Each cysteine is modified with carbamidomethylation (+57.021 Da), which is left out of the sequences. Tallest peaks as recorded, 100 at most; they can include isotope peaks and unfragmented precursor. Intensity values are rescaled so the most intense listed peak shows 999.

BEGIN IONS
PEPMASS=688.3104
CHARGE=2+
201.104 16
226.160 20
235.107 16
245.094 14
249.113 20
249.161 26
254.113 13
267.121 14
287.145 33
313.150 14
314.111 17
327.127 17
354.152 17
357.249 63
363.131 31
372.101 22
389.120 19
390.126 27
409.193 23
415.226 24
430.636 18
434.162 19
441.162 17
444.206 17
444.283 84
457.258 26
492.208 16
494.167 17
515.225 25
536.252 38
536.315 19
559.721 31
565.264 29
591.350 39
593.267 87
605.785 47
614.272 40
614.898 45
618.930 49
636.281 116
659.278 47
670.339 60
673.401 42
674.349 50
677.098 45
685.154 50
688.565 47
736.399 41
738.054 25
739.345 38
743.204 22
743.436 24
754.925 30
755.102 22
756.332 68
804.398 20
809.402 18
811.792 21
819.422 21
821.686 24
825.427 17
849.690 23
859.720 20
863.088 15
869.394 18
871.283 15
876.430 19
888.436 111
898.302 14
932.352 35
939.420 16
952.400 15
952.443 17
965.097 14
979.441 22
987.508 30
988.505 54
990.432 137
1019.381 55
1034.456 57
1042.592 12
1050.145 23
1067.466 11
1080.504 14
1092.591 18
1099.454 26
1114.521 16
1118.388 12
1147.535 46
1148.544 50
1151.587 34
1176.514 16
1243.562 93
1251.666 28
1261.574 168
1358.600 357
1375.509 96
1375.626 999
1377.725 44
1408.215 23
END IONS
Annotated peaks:
ion	m/z
y3	357.249
b3-NH3	372.101
b3	389.120
y4	444.283
y9-H2O^2	565.264
y5	591.350
y7	888.436
b7	932.352
y8	987.508
b8	1019.381
y9	1147.535
y9+i	1148.544
y10-H2O	1243.562
y10	1261.574
prec	1375.626
Proposed sequence: NNCVCHFSPLK [highly likely]
Modified residues: only the fixed ones
Chemical formula: C58H90N18O17S2
Monoisotopic mass: 1374.6173 Da
Backbone bonds with an ion: 7 of 10
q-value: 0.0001
Protein match: Proliferation-associated protein 2G4 (Pa2g4, P50580)
Location: 83-93
Taxon: Mus musculus
Measured neutral mass: 1374.606 Da
Termini: one end was not made by the enzyme
Residues the ladder does not order: C5-H6, P9-K11

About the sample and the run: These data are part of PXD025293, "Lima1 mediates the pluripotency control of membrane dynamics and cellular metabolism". The biological source of the sample is Mus musculus. Sample details: treatment: proximity-dependent biotinylation of Lima1 interactors; extract: anti-biotin antibody enrichment of biotinylated peptides. The protease here was trypsin. Measurements were performed with timsTOF Pro as the instrument. The software merged each recognised isotope cluster into one peak at charge 1.